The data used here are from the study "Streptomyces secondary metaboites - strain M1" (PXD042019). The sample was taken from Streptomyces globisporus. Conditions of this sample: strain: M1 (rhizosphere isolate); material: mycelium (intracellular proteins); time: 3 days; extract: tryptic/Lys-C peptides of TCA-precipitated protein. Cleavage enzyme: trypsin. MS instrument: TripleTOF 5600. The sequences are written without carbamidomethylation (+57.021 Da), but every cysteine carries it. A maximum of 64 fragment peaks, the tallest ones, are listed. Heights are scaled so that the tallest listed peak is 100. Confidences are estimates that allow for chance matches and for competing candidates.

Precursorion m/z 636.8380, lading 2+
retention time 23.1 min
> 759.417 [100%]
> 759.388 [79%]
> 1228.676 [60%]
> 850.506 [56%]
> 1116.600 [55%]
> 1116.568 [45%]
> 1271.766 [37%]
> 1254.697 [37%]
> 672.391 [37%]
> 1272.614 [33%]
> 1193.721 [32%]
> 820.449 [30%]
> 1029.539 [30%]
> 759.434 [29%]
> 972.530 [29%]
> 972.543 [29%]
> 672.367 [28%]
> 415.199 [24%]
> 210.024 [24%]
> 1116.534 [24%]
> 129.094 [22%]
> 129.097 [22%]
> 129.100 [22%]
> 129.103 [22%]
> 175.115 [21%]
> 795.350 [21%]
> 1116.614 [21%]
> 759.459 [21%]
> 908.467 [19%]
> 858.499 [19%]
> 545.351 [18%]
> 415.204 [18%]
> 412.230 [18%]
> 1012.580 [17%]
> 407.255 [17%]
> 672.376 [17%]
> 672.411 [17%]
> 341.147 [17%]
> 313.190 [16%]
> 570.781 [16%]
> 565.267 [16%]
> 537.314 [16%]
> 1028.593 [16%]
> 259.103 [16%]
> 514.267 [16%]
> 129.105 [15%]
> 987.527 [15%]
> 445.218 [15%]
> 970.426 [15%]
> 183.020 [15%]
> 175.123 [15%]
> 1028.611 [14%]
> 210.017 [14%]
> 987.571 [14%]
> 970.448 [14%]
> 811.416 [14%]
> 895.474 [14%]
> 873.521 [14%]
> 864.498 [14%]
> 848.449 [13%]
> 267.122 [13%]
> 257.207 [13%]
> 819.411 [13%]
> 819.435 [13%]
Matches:
1. [+43.0058]-ISGGGVSGQAGALR - about even, 40%
Interpreted peaks:
129.103,a1
175.123,y1
415.199,b5
514.267,b6
672.376,y7
759.417,y8
858.499,y9
972.530,y11
1029.539,y12
1116.568,y13